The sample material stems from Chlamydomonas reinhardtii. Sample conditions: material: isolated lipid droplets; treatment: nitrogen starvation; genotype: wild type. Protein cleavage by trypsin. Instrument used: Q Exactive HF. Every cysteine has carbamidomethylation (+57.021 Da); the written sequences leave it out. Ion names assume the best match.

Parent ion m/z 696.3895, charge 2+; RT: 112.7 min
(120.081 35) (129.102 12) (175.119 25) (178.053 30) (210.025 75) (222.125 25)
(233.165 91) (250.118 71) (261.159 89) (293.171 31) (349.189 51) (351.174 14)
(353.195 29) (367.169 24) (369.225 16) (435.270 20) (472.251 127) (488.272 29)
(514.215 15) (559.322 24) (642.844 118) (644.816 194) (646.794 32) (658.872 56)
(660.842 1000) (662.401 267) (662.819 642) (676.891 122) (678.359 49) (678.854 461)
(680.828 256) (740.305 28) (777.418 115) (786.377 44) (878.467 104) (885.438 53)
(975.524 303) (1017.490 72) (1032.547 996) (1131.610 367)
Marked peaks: F immonium at 120.081, y1 at 175.119, a2 at 233.165, b2 at 261.159, y3 at 435.270, y9 2+ at 488.272, y6 at 662.401, y7 at 777.418, y8 at 878.467, y9 at 975.524, y10 at 1032.547, y11 at 1131.610
Call: IFVGPTDGAVFIR
Confidence: confident
Chemical formula: C66H102N16O17
Precursor error: +2.6 ppm
Explained intensity: 40%
Bond coverage: 8 of 12
Protein: C-CAP/cofactor C-like domain-containing protein (CHLRE_03g205750v5, A0A2K3DZ21)
Position in protein: 110-122
Protein's organism: Chlamydomonas reinhardtii
Measured neutral mass: 1390.764 Da